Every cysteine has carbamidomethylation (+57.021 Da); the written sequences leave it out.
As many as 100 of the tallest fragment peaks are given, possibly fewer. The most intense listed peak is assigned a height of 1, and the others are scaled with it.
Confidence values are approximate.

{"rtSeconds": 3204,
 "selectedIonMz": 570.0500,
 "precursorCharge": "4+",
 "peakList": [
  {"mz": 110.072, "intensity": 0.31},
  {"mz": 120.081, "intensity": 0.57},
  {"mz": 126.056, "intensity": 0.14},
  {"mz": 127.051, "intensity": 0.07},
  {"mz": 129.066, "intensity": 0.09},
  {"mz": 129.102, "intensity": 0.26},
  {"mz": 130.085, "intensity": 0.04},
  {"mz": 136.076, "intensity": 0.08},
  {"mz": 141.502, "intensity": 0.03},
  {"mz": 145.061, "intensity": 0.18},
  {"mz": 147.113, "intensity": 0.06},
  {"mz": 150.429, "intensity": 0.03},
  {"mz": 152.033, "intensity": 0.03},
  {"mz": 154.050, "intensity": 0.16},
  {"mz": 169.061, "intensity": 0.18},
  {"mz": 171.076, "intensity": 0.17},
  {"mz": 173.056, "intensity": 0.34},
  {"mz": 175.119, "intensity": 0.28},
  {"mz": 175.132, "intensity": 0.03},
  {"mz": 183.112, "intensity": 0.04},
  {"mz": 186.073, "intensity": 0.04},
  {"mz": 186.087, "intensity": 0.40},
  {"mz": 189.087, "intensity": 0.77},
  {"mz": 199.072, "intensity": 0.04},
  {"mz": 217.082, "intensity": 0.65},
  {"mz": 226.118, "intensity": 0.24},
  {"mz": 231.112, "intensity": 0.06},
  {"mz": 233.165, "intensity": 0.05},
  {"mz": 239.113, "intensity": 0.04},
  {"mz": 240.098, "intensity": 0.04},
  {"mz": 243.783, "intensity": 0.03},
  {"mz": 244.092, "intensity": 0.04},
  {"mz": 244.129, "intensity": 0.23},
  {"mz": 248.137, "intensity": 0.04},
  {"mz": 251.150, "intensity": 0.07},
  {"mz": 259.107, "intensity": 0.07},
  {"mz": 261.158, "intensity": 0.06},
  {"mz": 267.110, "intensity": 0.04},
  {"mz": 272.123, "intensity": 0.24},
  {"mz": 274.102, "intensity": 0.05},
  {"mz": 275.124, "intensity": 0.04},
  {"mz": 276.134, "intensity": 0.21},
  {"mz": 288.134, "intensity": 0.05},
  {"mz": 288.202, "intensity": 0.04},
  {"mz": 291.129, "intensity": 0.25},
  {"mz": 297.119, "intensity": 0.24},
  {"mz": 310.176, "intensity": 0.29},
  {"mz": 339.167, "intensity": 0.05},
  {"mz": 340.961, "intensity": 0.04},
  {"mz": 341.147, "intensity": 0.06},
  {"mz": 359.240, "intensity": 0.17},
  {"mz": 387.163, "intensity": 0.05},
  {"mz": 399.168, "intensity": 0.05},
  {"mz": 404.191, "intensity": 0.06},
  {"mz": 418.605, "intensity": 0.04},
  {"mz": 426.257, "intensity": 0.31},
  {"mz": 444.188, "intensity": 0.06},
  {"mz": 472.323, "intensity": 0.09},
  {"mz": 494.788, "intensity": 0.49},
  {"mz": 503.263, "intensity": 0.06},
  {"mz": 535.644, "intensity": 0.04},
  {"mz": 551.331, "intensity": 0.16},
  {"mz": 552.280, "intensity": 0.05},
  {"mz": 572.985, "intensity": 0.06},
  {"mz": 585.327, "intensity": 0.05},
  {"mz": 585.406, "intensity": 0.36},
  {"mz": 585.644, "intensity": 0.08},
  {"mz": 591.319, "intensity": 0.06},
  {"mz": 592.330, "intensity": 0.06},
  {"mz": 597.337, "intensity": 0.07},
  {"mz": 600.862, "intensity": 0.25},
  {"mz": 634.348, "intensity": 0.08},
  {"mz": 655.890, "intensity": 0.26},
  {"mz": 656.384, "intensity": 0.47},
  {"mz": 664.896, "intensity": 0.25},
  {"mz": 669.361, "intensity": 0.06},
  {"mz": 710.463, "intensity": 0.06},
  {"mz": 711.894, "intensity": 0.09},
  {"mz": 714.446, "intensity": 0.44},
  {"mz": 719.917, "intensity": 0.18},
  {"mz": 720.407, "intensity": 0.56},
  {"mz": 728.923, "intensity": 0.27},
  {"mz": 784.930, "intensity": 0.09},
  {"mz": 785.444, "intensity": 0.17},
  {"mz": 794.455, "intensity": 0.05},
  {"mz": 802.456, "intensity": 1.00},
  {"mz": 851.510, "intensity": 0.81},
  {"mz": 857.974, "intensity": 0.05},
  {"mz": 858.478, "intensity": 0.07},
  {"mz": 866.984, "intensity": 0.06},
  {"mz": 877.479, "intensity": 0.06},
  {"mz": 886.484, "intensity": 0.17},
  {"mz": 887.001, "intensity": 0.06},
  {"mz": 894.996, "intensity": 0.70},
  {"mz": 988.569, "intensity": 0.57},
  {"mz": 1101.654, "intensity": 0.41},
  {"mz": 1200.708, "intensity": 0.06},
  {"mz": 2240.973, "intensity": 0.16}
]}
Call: DGVSEGQFQQVLHHELLAIR isolated at M+1
How sure: 0.90
Calculated mass: 2275.1709 Da
Explained intensity: 74%
Bonds covered: 16 of 19
Protein: Protein argonaute-2 (AGO2, Q9UKV8)
Position in protein: 669-688
Order not fixed by the main ion series: D1-G2, S4-E5, G6-Q7
Assigned peaks: 802.456 y13++, 851.510 y7, 189.087 int. SE-CO, 894.996 y15++, 217.082 int. SE, 120.081 immonium F, 988.569 y8, 720.407 y12-NH3++, 494.788 y8++, 656.384 y11-NH3++, 714.446 y6, 1101.654 y9, 186.087 int. GQ, 585.406 y5, 173.056 b2, 110.072 immonium H, 426.257 y7++, 175.119 y1, 728.923 y12++, 655.890 y11-H2O++, 600.862 y10++, 664.896 y11++, 272.123 b3, 244.129 a3, 276.134 int. QF, 145.061 a2, 719.917 y12-H2O++, 886.484 y15-NH3++, 359.240 y3, 551.331 y9++, 472.323 y4, 858.478 y14-NH3++ isotope, 251.150 int. LH, 1200.708 y10, 341.147 b4-H2O, 404.191 int. QFQ, 503.263 int. FQQV, 857.974 y14-NH3++, 274.102 int. SEG, 288.202 y2, 275.124 int. HH, 267.110 int. HE, 239.113 int. HE-CO, 248.137 int. QF-CO, 199.072 int. SE-H2O

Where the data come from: The sample was obtained from Homo sapiens. Protease used: trypsin. Frag. method: HCD.